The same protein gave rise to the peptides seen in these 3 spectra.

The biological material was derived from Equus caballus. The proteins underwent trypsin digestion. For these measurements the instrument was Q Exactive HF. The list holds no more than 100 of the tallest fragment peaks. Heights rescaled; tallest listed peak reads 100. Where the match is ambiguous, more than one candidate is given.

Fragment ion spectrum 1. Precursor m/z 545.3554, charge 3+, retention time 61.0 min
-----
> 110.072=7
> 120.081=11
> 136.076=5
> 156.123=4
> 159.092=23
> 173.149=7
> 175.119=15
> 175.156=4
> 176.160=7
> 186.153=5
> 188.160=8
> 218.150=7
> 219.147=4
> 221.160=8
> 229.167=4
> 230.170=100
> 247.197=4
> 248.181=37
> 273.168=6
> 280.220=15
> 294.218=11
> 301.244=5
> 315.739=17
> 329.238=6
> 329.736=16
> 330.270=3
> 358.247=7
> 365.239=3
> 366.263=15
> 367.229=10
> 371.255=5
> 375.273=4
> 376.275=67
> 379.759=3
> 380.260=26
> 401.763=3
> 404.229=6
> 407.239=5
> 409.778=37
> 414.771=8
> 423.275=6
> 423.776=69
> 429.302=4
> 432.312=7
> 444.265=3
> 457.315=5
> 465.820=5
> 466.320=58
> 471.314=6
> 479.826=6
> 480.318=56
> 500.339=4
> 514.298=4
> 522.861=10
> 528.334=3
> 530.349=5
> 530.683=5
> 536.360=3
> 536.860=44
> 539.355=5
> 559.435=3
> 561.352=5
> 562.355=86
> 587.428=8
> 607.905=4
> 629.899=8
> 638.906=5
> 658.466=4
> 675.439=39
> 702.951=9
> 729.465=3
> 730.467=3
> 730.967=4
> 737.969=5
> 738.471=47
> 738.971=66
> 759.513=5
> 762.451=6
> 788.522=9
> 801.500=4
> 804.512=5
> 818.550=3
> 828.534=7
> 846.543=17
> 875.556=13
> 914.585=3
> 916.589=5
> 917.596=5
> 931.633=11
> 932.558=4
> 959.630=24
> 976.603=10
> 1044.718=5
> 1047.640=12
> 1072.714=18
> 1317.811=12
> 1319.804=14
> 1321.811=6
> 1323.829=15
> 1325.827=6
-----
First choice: (+229.16)-K(+229.16)ATSLLWK(+229.16) - 99%
Fragment matches:
* 376.275 = y1
* 562.355 = y2
* 675.439 = y3
* 788.522 = y4
* 875.556 = y5
* 976.603 = y6
* 1047.640 = y7
* 587.428 = b1
* 294.218 = b1(2+)
* 658.466 = b2
* 329.736 = b2(2+)
* 759.513 = b3
* 380.260 = b3(2+)
* 846.543 = b4
* 423.776 = b4(2+)
* 959.630 = b5
* 480.318 = b5(2+)
* 1072.714 = b6
* 536.860 = b6(2+)
* 629.899 = b7(2+)
* 273.168 = y2-NH3(2+)
* 371.255 = b3-H2O(2+)
* 828.534 = b4-H2O
* 414.771 = b4-H2O(2+)
* 471.314 = b5-H2O(2+)
* 559.435 = a1
* 818.550 = a4
* 931.633 = a5
* 1044.718 = a6
* 539.355 = parent-H2O(3+)
* 159.092 = imm(W)
* 230.170 = cleaved tag

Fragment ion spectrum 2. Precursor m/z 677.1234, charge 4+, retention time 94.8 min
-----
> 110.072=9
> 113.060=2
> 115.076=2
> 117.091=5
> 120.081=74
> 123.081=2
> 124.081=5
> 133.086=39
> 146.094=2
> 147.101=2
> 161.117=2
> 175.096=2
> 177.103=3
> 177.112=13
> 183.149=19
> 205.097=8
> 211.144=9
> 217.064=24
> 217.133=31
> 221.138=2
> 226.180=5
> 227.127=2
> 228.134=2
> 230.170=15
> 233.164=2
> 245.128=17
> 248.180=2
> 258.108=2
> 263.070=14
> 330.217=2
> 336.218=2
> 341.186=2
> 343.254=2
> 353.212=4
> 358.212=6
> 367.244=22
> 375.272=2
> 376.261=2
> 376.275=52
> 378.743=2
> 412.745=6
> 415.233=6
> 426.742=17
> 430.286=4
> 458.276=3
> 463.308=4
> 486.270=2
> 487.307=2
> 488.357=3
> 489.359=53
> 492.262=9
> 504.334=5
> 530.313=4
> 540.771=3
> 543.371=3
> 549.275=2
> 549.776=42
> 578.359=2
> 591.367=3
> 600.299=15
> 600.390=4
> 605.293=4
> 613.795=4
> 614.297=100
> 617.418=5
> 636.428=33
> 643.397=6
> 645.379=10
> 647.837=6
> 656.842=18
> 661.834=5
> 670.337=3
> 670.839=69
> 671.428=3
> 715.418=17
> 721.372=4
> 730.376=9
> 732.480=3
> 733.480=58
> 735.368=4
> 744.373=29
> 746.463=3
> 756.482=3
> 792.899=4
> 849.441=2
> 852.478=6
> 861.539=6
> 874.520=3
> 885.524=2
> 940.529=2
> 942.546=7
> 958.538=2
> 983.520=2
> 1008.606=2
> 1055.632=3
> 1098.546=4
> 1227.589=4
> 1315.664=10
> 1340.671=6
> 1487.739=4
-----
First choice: (+229.16)-TVIGDHMDELFPLFGAPFLK(+229.16) - 99%
Fragment matches:
* 376.275 = y1
* 489.359 = y2
* 636.428 = y3
* 733.480 = y4
* 367.244 = y4(2+)
* 861.539 = y6
* 1008.606 = y7
* 430.286 = b2
* 543.371 = b3
* 600.390 = b4
* 715.418 = b5
* 852.478 = b6
* 426.742 = b6(2+)
* 983.520 = b7
* 492.262 = b7(2+)
* 1098.546 = b8
* 549.776 = b8(2+)
* 1227.589 = b9
* 614.297 = b9(2+)
* 1340.671 = b10
* 670.839 = b10(2+)
* 1487.739 = b11
* 744.373 = b11(2+)
* 792.899 = b12(2+)
* 849.441 = b13(2+)
* 540.771 = b8-H2O(2+)
* 605.293 = b9-H2O(2+)
* 661.834 = b10-H2O(2+)
* 735.368 = b11-H2O(2+)
* 177.103 = int(FG-CO)
* 183.149 = int(PL-CO)
* 205.097 = int(FG)
* 211.144 = int(PL)
* 217.133 = int(FP-CO)
* 245.128 = int(FP)
* 358.212 = int(LFP)
* 415.233 = int(PLFG)
* 486.270 = int(PLFGA)
* 110.072 = imm(H)
* 120.081 = imm(F)
* 230.170 = cleaved tag

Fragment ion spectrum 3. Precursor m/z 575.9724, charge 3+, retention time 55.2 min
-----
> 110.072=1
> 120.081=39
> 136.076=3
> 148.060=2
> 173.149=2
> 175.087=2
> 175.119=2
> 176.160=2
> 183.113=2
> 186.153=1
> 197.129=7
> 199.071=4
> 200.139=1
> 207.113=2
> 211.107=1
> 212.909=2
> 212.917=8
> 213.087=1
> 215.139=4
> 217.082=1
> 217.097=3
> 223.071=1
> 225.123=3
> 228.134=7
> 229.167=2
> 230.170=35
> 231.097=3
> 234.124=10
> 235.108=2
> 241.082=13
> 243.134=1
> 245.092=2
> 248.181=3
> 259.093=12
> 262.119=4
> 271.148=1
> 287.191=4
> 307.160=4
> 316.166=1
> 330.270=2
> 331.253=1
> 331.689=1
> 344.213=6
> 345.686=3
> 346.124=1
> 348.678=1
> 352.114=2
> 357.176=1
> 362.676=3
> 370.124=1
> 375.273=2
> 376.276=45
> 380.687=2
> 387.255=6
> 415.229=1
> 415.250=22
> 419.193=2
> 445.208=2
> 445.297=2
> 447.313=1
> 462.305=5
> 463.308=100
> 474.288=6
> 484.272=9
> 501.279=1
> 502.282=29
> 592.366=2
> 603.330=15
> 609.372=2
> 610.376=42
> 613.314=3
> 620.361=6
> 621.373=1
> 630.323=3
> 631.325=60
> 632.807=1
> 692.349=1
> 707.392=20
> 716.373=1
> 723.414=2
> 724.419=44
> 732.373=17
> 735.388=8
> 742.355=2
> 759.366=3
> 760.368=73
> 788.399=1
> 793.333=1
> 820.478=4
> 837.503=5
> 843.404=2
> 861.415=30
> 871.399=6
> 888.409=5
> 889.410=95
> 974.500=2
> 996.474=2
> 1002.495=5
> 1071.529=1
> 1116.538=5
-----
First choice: (+229.16)-GGASEEEINFSK(+229.16) - 99%
Fragment matches:
* 376.276 = y1
* 463.308 = y2
* 610.376 = y3
* 724.419 = y4
* 837.503 = y5
* 287.191 = b1
* 344.213 = b2
* 415.250 = b3
* 502.282 = b4
* 631.325 = b5
* 760.368 = b6
* 889.410 = b7
* 1002.495 = b8
* 1116.538 = b9
* 445.297 = y2-H2O
* 592.366 = y3-H2O
* 707.392 = y4-NH3
* 820.478 = y5-NH3
* 484.272 = b4-H2O
* 613.314 = b5-H2O
* 742.355 = b6-H2O
* 871.399 = b7-H2O
* 387.255 = a3
* 474.288 = a4
* 603.330 = a5
* 732.373 = a6
* 861.415 = a7
* 974.500 = a8
* 199.071 = int(SE-H2O)
* 200.139 = int(IN-CO)
* 207.113 = int(FS-CO)
* 215.139 = int(EI-CO)
* 217.082 = int(SE)
* 217.097 = int(FS-H2O)
* 225.123 = int(EI-H2O)
* 228.134 = int(IN)
* 231.097 = int(EE-CO)
* 234.124 = int(NF-CO)
* 235.108 = int(FS)
* 241.082 = int(EE-H2O)
* 243.134 = int(EI)
* 259.093 = int(EE)
* 262.119 = int(NF)
* 346.124 = int(SEE)
* 357.176 = int(EIN)
* 120.081 = imm(F)
* 230.170 = cleaved tag

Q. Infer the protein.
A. Carboxylic ester hydrolase (LOC100051065, A0A3Q2LAR7).

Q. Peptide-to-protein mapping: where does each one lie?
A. KATSLLWK (375-382), TVIGDHMDELFPLFGAPFLK (461-480), GGASEEEINFSK (481-492).

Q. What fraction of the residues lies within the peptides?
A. A total of 40 of 565 residues (7%).